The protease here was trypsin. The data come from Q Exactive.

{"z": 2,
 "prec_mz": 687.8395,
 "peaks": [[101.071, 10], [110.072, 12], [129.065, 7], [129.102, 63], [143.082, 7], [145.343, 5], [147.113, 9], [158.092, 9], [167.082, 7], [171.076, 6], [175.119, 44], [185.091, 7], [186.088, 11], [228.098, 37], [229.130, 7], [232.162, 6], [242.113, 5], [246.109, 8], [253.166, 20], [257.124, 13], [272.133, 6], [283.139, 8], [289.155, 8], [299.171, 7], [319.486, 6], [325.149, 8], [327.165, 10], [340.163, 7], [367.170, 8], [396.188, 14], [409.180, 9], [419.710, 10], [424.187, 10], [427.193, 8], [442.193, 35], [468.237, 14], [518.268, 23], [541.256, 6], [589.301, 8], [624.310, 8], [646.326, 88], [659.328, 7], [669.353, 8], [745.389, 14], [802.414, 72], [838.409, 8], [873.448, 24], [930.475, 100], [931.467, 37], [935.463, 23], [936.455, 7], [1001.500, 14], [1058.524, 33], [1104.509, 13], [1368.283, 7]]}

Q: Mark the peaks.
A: 175.119 is y(1) +R | 518.268 is y(5) | 589.301 is y(6) +A | 646.326 is y(7) +G | 745.389 is y(8) +V | 802.414 is y(9) +G | 873.448 is y(10) +A | 930.475 is y(11) +G | 1001.500 is y(12) +A | 1058.524 is y(13) +G | 246.109 is b(3) +STG | 158.092 is y(1)-17 | 272.133 is y(2)-17 | 171.076 is b(2)-18 | 228.098 is b(3)-18 | 427.193 is b(6)-18 | 101.071 is internal-GA-28 | 129.065 is internal-GA | 143.082 is internal-AA | 186.088 is internal-AN | 257.124 is internal-AAN

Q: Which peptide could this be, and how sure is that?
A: STGAGAGAGVGASAANR
Conf.: 99%

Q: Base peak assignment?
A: At m/z 930.475: y(11), corresponding to the last 11 residues (GAGVGASAANR), charge 1+.

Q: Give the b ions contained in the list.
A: b3.